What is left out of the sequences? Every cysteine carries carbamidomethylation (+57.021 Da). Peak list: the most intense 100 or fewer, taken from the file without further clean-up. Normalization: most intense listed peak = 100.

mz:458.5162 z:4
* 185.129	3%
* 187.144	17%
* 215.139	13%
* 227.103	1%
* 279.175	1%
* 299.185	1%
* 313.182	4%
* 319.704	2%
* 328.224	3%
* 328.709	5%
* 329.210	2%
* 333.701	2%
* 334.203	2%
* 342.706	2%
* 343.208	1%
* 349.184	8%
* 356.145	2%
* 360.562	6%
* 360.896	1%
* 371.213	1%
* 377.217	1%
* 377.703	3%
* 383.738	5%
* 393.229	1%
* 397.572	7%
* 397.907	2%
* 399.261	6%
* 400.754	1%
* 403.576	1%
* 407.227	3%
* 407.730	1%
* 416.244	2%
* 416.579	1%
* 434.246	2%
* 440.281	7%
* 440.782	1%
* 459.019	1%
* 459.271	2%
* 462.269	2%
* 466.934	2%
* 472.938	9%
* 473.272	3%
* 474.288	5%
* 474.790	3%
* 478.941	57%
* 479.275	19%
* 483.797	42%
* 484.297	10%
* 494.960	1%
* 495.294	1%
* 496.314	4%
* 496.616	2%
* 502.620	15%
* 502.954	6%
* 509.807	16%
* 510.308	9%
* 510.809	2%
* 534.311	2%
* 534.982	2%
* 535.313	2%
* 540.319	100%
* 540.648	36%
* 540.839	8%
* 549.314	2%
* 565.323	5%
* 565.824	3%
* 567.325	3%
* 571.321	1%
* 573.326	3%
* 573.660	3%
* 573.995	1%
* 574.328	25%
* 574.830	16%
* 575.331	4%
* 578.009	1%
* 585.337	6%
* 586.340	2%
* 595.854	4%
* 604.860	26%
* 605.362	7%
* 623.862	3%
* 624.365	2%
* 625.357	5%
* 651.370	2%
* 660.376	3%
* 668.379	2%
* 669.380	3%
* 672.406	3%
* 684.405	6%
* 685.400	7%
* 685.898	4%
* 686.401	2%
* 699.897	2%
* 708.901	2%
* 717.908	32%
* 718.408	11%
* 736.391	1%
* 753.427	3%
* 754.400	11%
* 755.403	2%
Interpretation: LDRVTVEAFKPLLSSR
Est. probability: 99%
Alternative assignments: none in contention
PTMs: none; Molecular formula: C82H139N23O24; Monoisotopic mass: 1830.0363 Da; Precursor error: -0.3 ppm; Intensity explained: 24%; Bond coverage: 10 of 15; Measured neutral mass: 1830.036 Da
Matched peaks:
mz,ion
279.175,y5-H2O²⁺
333.701,b6-H2O²⁺
334.203,b6-H2O²⁺ 13C
342.706,b6²⁺
343.208,b6²⁺ 13C
349.184,y3
400.754,y7²⁺
407.227,b7²⁺
407.730,b7²⁺ 13C
416.244,y11³⁺
416.579,y11³⁺ 13C
462.269,y4
474.288,y8²⁺
474.790,y8²⁺ 13C
494.960,b13³⁺
495.294,b13³⁺ 13C
509.807,y9²⁺
510.308,y9²⁺ 13C
510.809,y9²⁺ 13C2
534.982,y14³⁺
535.313,y14³⁺ 13C
565.323,y10-H2O²⁺
565.824,y10-H2O²⁺ 13C
567.325,b5-H2O
571.321,b10-H2O²⁺
573.326,y15³⁺
573.660,y15³⁺ 13C
573.995,y15³⁺ 13C2
574.328,y10²⁺
574.830,y10²⁺ 13C
575.331,y10²⁺ 13C2
585.337,b5
586.340,b5 13C
623.862,y11²⁺
624.365,y11²⁺ 13C
672.406,y6
684.405,b6
685.400,b12²⁺
685.898,b12²⁺ 13C
686.401,b12²⁺ 13C2
Probable co-eluting peptide: TLIAPEELSLVHNLRK [z=4] - b2 215.139, b3 328.224, b4 399.261, b5 496.314, b6 625.357, b7 754.400

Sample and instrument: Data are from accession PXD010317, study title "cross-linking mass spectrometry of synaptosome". This sample is of Mus musculus origin. Sample details: run type: fraction series; strain: C57BL/6; material: hippocampus; extract: synaptosome fraction; treatment: DSSO cross-linking; fraction: SCX fraction 18. The protease used was trypsin. Spectra from LTQ Orbitrap Elite, fragmentation method CID.